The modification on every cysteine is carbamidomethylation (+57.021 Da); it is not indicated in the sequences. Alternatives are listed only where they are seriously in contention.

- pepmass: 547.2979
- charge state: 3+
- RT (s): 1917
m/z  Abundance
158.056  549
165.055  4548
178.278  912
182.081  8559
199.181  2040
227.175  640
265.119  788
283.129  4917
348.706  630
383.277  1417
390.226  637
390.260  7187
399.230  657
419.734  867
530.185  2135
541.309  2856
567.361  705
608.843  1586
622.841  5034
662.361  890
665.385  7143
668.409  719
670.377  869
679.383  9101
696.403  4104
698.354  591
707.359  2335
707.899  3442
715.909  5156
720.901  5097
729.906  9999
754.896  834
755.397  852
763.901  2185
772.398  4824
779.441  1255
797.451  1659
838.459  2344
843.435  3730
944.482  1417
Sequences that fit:
- IIRPSETAGRYITY, 0.99
Mods: none
Molecular formula: C74H118N20O22
Monoisotopic mass: 1638.8730 Da
Error: -0.7 ppm
Measured neutral mass: 1638.872 Da
Specificity: one end was not made by the enzyme
Order taken from the database: P4-S5, G9-R10
Interpreted peaks: y1 = 182.081 | a2 = 199.181 | b2 = 227.175 | y2-H2O = 265.119 | y2 = 283.129 | b6^2+ = 348.706 | b3 = 383.277 | b7-H2O^2+ = 390.226 | b7^2+ = 399.230 | b10^2+ = 541.309 | b5 = 567.361 | b11^2+ = 622.841 | a6 = 668.409 | b12-H2O^2+ = 670.377 | b12^2+ = 679.383 | b6 = 696.403 | y5-NH3 = 698.354 | y12^2+ = 707.359 | b13-H2O^2+ = 720.901 | b13^2+ = 729.906 | y13-H2O^2+ = 754.896 | y13-H2O^2+ iso1 = 755.397 | y13^2+ = 763.901 | y6 = 772.398 | b7-H2O = 779.441 | b7 = 797.451 | y7 = 843.435 | y8 = 944.482

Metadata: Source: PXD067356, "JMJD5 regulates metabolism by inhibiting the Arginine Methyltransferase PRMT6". Species in the dataset: Homo sapiens and Mus musculus. Sample details: genotype: JMJD5 catalytically dead mutant. Digestion was done with trypsin. Mass spectrometer: Orbitrap Fusion Lumos. Fragmentation method: HCD.